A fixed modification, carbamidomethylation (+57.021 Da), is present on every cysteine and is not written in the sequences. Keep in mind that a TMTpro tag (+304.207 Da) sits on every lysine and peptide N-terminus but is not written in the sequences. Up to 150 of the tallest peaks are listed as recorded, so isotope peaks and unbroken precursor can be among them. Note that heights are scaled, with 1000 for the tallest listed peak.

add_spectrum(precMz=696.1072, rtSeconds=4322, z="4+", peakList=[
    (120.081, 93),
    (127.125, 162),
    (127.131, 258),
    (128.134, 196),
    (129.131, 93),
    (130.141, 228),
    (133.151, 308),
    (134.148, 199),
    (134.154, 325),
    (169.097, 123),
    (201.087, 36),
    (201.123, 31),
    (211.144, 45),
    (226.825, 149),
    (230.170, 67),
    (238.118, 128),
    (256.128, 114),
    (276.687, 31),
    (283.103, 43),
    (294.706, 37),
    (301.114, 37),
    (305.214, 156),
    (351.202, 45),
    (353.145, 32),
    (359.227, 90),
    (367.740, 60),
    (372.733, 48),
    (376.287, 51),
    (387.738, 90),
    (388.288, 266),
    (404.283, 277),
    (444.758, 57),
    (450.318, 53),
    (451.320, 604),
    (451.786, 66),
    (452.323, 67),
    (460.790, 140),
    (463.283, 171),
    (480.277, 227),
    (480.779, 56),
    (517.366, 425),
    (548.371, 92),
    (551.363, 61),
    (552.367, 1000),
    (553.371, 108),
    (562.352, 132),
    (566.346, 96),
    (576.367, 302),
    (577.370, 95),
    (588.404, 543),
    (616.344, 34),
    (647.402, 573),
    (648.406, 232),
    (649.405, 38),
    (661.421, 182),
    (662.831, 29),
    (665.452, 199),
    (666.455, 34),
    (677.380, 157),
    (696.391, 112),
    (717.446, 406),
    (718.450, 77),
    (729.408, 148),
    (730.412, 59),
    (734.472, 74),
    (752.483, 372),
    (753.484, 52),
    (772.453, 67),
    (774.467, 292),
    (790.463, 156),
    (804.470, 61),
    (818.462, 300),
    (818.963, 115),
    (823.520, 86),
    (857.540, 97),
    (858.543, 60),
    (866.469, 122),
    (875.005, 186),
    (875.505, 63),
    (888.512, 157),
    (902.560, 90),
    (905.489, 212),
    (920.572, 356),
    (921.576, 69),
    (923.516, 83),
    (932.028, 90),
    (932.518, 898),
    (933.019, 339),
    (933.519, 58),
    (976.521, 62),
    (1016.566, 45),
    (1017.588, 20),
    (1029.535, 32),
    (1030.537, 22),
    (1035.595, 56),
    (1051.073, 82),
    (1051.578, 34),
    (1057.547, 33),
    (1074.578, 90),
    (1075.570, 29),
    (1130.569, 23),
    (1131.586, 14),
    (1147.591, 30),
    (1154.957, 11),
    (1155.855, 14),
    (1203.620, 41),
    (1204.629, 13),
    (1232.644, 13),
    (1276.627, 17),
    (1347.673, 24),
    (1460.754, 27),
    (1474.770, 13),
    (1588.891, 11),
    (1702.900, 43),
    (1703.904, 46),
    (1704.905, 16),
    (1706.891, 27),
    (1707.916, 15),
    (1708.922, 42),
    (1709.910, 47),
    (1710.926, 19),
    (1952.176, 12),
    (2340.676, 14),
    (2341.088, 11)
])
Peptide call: TGIAPLFNEEQM(+15.99)TYHYDK
How sure: 0.99
Modifications: oxidation on M12 | Intensity explained: 31% | Precursor neutral mass: 2780.400 Da
Fragment annotation: 451.320 (y1), 647.402 (b4), 134.154 (tag reporter), 133.151 (tag reporter), 576.367 (b3), 127.131 (tag reporter), 648.406 (b4 M+1), 130.141 (tag reporter), 134.148 (tag reporter), 128.134 (tag reporter), 463.283 (b2), 127.125 (tag reporter), 305.214 (whole tag), 729.408 (y3), 866.469 (y4), 857.540 (b6), 566.346 (y2), 577.370 (b3 M+1), 120.081 (imm F), 129.131 (tag reporter), 548.371 (a3), 452.323 (y1 M+1), 858.543 (b6 M+1), 730.412 (y3 M+1), 649.405 (b4 M+2), 1029.535 (y5), 1130.569 (y6), 1030.537 (y5 M+1)

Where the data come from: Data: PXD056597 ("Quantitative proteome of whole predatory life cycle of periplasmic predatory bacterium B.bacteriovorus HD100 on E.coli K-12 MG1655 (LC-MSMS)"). The specimen is from Bdellovibrio bacteriovorus HD100. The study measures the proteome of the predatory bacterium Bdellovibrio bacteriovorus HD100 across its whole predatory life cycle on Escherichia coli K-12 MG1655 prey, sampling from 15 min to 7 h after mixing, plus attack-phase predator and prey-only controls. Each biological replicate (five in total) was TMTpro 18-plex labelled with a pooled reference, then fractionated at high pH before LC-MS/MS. The sample: strain: HD100 and K-12 MG1655; material: cell pellet; genotype: wild type; medium: Ca/HEPES buffer. Digestion of the proteins employed trypsin. Acquisition was done on Orbitrap Fusion Lumos.